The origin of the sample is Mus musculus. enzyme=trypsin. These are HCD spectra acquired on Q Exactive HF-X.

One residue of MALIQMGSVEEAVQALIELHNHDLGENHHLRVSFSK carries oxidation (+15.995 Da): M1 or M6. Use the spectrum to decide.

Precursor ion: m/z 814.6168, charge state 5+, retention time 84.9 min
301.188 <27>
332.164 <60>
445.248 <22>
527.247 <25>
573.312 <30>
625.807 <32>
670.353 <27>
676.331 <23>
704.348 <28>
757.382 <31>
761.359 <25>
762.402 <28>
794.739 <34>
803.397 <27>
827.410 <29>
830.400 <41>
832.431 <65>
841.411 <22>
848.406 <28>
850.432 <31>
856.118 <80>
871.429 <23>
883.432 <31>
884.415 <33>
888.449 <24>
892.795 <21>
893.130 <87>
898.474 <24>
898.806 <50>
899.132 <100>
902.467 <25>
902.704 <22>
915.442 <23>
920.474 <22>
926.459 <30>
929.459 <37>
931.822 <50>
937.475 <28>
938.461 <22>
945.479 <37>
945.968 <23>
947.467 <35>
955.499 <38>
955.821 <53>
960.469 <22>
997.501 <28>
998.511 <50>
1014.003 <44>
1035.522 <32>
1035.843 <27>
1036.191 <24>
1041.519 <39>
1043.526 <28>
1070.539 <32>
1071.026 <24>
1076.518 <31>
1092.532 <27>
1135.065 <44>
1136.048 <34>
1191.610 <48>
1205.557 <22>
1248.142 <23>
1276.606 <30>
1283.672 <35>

So it is M1: M[Oxidation]ALIQMGSVEEAVQALIELHNHDLGENHHLRVSFSK. With the modification on M1 there is a fit to b3 at 332.164, b4 at 445.248 and b5 at 573.312; with it on M6 there is not.

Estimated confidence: confident
Fragment ions: 332.164 [b3], 445.248 [b4], 573.312 [b5], 676.331 [y17(3+)], 704.348 [b6], 761.359 [b7], 762.402 [y13(2+)], 794.739 [y20(3+)], 830.400 [b8-H2O], 832.431 [y21(3+)], 848.406 [b8], 856.118 [y22(3+)], 888.449 [y15(2+)], 898.806 [y23(3+)], 929.459 [b9-H2O], 931.822 [y24(3+)], 945.479 [y16(2+)], 947.467 [b9], 955.499 [y25(3+)], 998.511 [y26(3+)], 1014.003 [y17(2+)], 1041.519 [y27(3+)], 1070.539 [y18(2+)], 1076.518 [b10], 1135.065 [y19(2+)], 1191.610 [y20(2+)], 1205.557 [b11], 1248.142 [y21(2+)], 1276.606 [b12], 1283.672 [y22(2+)]